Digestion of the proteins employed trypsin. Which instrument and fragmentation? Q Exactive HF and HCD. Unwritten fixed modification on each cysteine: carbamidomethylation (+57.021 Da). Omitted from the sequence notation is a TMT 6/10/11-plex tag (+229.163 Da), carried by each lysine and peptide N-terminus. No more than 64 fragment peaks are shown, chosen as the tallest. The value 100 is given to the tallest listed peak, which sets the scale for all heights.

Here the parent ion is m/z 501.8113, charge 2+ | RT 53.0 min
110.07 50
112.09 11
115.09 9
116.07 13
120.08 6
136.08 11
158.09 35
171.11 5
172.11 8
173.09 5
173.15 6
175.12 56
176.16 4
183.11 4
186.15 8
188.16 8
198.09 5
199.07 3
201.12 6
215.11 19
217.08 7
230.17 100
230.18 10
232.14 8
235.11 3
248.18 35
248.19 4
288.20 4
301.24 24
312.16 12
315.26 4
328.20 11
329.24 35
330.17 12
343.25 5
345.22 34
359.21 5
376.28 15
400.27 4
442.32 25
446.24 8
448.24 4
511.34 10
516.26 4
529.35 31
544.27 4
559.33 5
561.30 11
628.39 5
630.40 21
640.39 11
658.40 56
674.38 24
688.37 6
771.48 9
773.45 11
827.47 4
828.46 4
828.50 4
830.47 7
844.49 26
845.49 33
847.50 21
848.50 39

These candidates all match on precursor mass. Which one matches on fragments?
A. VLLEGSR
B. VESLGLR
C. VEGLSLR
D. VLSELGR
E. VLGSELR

D
Count the b and y ions that match: 6 for A, 7 for B, 6 for C, 11 for D and 7 for E.

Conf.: 0.99
Peak labels:
112.09  Imm-R-NH3
158.09  y1-NH3
171.11  int LG
175.12  y1
183.11  int LS-H2O
199.07  int SE-H2O
201.12  int LS
215.11  y2-NH3
217.08  int SE
230.17  tag ion
232.14  y2
301.24  a1
312.16  int LSE-H2O
328.20  y3-NH3
329.24  b1
330.17  int LSE
345.22  y3
442.32  b2
511.34  b3-H2O
529.35  b3
544.27  y5-NH3
561.30  y5
630.40  a4
640.39  b4-H2O
658.40  b4
674.38  y6
771.48  b5
828.50  b6